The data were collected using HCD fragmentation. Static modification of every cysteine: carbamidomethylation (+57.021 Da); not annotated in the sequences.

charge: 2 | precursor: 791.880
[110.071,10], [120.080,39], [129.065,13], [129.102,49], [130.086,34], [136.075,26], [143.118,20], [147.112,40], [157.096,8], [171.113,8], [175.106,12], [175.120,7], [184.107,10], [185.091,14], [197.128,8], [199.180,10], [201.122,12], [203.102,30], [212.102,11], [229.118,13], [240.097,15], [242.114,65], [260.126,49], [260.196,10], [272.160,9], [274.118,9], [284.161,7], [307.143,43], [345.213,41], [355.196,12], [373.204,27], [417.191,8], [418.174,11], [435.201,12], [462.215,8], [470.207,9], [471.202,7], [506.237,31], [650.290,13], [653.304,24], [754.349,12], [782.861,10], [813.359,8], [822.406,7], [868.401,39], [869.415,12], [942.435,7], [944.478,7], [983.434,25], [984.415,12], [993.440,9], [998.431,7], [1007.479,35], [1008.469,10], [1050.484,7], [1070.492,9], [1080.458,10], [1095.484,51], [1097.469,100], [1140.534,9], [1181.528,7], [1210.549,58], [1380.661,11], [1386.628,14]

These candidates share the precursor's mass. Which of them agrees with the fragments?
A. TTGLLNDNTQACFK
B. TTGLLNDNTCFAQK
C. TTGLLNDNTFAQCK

Answer: C

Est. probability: 0.99
Peak annotations:
y1	147.112
y2	307.143
y3	435.201
y4	506.237
y5	653.304
y6	754.349
y7	868.401
y8	983.434
y9	1097.469
y10	1210.549
y12	1380.661
b2	203.102
b3	260.126
b4	373.204
y1-H2O	129.102
y1-NH3	130.086
y3-H2O	417.191
y3-NH3	418.174
y9-NH3	1080.458
b2-H2O	185.091
b3-H2O	242.114
b4-H2O	355.196
a2	175.106
a4	345.213
p-H2O^2+	782.861
internal GL-CO	143.118
internal GL	171.113
internal TGL	272.160
imm. F	120.080